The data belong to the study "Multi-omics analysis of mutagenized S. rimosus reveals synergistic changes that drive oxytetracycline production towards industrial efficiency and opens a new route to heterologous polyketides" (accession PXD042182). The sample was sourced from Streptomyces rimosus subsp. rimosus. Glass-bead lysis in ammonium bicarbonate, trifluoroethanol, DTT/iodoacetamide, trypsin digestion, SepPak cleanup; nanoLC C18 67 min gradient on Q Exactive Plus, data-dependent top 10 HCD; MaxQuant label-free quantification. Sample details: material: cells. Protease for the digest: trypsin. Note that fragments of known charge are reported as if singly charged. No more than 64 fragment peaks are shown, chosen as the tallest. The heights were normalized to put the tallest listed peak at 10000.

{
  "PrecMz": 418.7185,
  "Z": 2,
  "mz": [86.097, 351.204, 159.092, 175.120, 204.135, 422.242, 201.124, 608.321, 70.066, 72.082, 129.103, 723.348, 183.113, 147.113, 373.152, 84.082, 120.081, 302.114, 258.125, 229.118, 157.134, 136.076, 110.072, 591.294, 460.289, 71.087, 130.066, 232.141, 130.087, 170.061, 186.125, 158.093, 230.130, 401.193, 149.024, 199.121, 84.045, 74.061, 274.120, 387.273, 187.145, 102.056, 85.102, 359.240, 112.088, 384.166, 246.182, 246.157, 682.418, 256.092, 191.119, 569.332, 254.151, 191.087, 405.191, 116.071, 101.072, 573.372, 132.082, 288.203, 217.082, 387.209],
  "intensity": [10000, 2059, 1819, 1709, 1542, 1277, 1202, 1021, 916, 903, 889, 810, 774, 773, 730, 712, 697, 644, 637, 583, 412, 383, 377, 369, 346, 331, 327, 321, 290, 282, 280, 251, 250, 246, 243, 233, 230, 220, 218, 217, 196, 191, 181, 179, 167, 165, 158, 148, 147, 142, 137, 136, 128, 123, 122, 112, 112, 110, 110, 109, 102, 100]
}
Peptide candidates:
1. LDWAFGK, probability 99%
Chemical formula: C41H57N9O10 | Calculated monoisotopic mass: 835.4228 Da | Precursor mass error: -0.5 ppm | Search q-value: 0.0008 | Source protein: Oxidoreductase (SRIMR7_11770, A0ABY3YYB3) | Position in protein: 61-67 | Protein's organism: Streptomyces rimosus | Stretches of unproven order: none
Assignments: 84.082 immonium K-NH3, 86.097 immonium L/I, 120.081 immonium F, 129.103 y1-H2O, 130.087 y1-NH3, 147.113 y1, 159.092 immonium W, 186.125 y2-H2O, 201.124 a2, 204.135 y2, 229.118 b2, 230.130 internal WA-CO, 258.125 internal WA, 274.120 internal DW-CO, 302.114 internal DW, 351.204 y3, 373.152 internal DWA, 405.191 internal WAF, 422.242 y4, 591.294 y5-NH3, 608.321 y5, 723.348 y6